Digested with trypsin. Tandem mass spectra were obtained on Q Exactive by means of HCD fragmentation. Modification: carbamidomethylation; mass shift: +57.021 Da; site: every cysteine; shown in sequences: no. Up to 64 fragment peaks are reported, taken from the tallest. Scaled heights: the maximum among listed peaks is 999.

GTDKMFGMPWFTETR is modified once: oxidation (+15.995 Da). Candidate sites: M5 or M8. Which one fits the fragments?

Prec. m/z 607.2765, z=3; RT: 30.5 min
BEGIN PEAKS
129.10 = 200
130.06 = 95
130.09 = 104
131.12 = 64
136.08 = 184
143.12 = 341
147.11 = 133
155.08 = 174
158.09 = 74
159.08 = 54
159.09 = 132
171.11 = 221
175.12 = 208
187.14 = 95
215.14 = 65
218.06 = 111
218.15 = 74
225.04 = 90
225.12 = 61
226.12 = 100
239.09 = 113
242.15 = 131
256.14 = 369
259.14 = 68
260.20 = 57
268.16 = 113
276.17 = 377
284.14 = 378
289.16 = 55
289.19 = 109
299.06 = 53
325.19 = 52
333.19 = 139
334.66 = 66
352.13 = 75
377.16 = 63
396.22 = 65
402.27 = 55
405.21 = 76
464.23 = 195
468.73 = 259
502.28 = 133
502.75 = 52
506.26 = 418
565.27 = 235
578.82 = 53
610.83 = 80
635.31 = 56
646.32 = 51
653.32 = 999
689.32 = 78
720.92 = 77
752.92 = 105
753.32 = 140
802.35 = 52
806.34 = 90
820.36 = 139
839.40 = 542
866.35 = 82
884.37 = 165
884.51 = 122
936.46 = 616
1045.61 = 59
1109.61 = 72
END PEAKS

Site: M5. Peptide: GTDKM[Oxidation]FGMPWFTETR. On the basis of b7^2+ at 377.16 and b7 at 753.32, the site that fits is M5, not M8.

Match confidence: very high, 98%
Identified fragments: 158.09 is y1-NH3 | 159.08 is b2 | 159.09 is immonium W | 175.12 is y1 | 256.14 is int(PW-CO) | 259.14 is y2-NH3 | 276.17 is y2 | 284.14 is int(PW) | 352.13 is int(M[Oxidation]FG) | 377.16 is b7^2+ | 405.21 is y3 | 468.73 is y7^2+ | 506.26 is y4 | 635.31 is y5-H2O | 653.32 is y5 | 689.32 is b7-CH4SO | 753.32 is b7 | 820.36 is b8-CH4SO | 839.40 is y6 | 866.35 is b8-H2O | 884.37 is b8 | 936.46 is y7